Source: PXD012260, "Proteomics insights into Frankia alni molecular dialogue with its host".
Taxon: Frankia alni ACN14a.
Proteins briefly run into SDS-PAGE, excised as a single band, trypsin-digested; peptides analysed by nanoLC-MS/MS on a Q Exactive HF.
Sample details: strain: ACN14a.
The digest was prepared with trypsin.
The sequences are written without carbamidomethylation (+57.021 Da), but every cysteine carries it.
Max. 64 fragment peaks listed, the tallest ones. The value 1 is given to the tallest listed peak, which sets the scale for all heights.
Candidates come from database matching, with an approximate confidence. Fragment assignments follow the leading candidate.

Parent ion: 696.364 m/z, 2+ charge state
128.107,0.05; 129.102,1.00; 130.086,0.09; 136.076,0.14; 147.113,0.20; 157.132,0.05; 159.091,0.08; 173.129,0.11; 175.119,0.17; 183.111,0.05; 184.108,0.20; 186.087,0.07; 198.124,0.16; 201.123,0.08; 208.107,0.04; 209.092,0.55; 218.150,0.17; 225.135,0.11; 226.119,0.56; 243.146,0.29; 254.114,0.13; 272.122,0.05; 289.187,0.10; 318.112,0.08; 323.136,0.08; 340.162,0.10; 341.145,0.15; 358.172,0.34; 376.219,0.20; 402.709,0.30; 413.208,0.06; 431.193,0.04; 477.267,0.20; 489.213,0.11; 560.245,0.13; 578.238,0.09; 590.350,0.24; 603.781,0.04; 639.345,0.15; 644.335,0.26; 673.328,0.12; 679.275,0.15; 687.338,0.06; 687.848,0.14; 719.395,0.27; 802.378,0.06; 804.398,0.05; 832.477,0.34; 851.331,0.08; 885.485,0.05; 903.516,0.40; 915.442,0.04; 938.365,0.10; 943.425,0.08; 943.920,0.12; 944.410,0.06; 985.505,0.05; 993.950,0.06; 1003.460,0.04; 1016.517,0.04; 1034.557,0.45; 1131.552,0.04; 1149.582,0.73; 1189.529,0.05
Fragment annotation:
- y1, 147.113
- y2, 218.150
- y3, 289.187
- y4, 376.219
- y5, 477.267
- y6, 590.350
- y7, 719.395
- y8, 832.477
- y9, 903.516
- y10, 1034.557
- y11, 1149.582
- y12²⁺, 639.345
- b2, 243.146
- b3, 358.172
- b4, 489.213
- b5, 560.245
- b6, 673.328
- b7, 802.378
- b9, 1016.517
- y1-H2O, 129.102
- y1-NH3, 130.086
- y2-NH3, 201.123
- b2-H2O, 225.135
- b2-NH3, 226.119
- b3-H2O, 340.162
- b3-NH3, 341.145
- precursor-NH3²⁺, 687.848
- DMA internal, 318.112
- DMAL internal, 431.193
Best match: NKDMALELTSAAK (prob. 99%)
PTMs: none
Formula: C58H102N16O21S
Theoretical neutral mass: 1390.7126 Da
Intensity explained: 65%
Cleavages seen: 12 of 12
Protein: ATP-dependent protease, Hsp 100, part of multi-chaperone system with DnaK, DnaJ, and GrpE (clpB, Q0RB85)
Measured neutral mass: 1390.713 Da